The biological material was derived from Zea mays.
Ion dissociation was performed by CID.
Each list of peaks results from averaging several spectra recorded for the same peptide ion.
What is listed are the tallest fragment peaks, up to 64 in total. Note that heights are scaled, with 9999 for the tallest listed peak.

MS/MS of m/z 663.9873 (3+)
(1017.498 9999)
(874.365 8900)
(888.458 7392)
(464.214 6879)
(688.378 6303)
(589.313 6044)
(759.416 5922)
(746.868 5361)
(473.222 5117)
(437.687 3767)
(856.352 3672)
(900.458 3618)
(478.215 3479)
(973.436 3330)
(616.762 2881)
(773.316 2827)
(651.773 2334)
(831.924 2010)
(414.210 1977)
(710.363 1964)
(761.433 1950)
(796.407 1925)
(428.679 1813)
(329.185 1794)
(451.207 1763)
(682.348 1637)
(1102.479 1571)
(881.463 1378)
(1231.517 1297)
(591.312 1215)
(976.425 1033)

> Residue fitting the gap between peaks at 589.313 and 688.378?
The difference is 99.065, which corresponds to valine (V), residue mass 99.068.

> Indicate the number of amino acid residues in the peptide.
The peptide is 17 residues long.

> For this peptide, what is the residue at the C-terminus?
It is lysine (K).

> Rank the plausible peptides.
LYHPDM[Oxidation]TVEEAVDLVDK (confidence 99%)

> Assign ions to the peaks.
y9 = 1017.498; b7 = 874.365; y8 = 888.458; y6 = 688.378; y5 = 589.313; y7 = 759.416; b7++ = 437.687; b7-H2O = 856.352; b8-H2O++ = 478.215; b8 = 973.436; b6 = 773.316; b11++ = 651.773; b3 = 414.210; b7-H2O++ = 428.679; b9 = 1102.479; b10 = 1231.517

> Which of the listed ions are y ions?
y5, y6, y7, y8 and y9.

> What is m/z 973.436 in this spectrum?
m/z 973.436 is due to b8, that is, the first 8 residues (LYHPDMTV), charge 1+.